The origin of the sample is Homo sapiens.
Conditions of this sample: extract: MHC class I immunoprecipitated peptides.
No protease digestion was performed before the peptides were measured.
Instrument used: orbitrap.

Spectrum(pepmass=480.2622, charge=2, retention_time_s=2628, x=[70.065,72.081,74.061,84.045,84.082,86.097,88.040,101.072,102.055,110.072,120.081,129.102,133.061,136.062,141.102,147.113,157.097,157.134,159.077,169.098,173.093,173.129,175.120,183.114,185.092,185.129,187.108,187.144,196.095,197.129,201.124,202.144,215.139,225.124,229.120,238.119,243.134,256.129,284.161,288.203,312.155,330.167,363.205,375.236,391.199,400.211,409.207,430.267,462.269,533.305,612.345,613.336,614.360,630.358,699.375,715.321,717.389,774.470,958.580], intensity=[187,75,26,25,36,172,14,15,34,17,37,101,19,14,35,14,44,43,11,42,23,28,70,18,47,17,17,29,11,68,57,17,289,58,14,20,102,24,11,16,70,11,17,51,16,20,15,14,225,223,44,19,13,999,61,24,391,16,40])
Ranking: {"ELSPASSLR": "99%"}
Elemental formula: C40H70N12O15; Calculated monoisotopic mass: 958.5084 Da; Explained intensity: 81%; Bond coverage: 7 of 8; Organism: Homo sapiens; Observed mass: 958.510 Da; Order taken from the database: E1-L2
Fragment matches:
m/z 630.358: y_6
m/z 717.389: y_7
m/z 215.139: a_2
m/z 462.269: y_4
m/z 533.305: y_5
m/z 70.065: imm. P
m/z 86.097: imm. L/I
m/z 243.134: b_2
m/z 312.155: b_3-H2O
m/z 175.120: y_1
m/z 699.375: y_7-H2O
m/z 225.124: b_2-H2O
m/z 201.124: int LS
m/z 375.236: y_3
m/z 185.092: int SP
m/z 157.097: int SP-CO
m/z 612.345: y_6-H2O
m/z 169.098: int PA
m/z 141.102: int PA-CO
m/z 102.055: a_1
m/z 173.129: int LS-CO
m/z 84.045: imm. E-H2O
m/z 256.129: int SPA
m/z 238.119: int SPA-H2O
m/z 613.336: y_6-NH3
m/z 183.114: int LS-H2O
m/z 288.203: y_2
m/z 409.207: b_4-H2O
m/z 159.077: int AS
m/z 330.167: b_3